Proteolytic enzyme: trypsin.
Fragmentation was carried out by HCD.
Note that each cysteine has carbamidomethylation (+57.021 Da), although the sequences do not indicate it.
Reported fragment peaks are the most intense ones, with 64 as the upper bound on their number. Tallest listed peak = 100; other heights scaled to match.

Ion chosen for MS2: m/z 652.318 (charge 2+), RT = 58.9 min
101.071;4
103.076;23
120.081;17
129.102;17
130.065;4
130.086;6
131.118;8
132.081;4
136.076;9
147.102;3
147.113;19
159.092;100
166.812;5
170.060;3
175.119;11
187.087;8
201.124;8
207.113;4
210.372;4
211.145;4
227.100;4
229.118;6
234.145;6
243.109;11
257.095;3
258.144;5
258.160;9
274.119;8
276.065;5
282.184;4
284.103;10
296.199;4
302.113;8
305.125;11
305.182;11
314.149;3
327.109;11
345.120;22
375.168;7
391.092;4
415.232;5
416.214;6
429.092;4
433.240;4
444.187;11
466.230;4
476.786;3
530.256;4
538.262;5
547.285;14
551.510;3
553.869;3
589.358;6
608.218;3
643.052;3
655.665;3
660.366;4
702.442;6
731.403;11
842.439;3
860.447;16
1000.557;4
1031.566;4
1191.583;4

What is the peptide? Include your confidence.
[+43.0058]-DWVEALNQASK (confidence 0.99)

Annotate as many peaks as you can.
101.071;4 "Imm-Q"
103.076;23 "unknown"
120.081;17 "unknown"
129.102;17 "y1-18"
130.065;4 "unknown"
130.086;6 "y1-17"
131.118;8 "unknown"
132.081;4 "unknown"
136.076;9 "unknown"
147.102;3 "unknown"
147.113;19 "y1"
159.092;100 "Imm-W"
166.812;5 "unknown"
170.060;3 "unknown"
175.119;11 "unknown"
187.087;8 "unknown"
201.124;8 "internal-VE-28"
207.113;4 "unknown"
210.372;4 "unknown"
211.145;4 "unknown"
227.100;4 "unknown"
229.118;6 "internal-VE"
234.145;6 "y2"
243.109;11 "internal-NQ"
257.095;3 "unknown"
258.144;5 "unknown"
258.160;9 "unknown"
274.119;8 "unknown"
276.065;5 "unknown"
282.184;4 "unknown"
284.103;10 "unknown"
296.199;4 "unknown"
302.113;8 "unknown"
305.125;11 "unknown"
305.182;11 "y3"
314.149;3 "unknown"
327.109;11 "b2-18"
345.120;22 "b2"
375.168;7 "unknown"
391.092;4 "unknown"
415.232;5 "y4-18"
416.214;6 "y4-17"
429.092;4 "unknown"
433.240;4 "y4"
444.187;11 "b3"
466.230;4 "unknown"
476.786;3 "unknown"
530.256;4 "y5-17"
538.262;5 "unknown"
547.285;14 "y5"
551.510;3 "unknown"
553.869;3 "unknown"
589.358;6 "unknown"
608.218;3 "unknown"
643.052;3 "unknown"
655.665;3 "unknown"
660.366;4 "y6"
702.442;6 "unknown"
731.403;11 "y7"
842.439;3 "y8-18"
860.447;16 "y8"
1000.557;4 "unknown"
1031.566;4 "unknown"
1191.583;4 "unknown"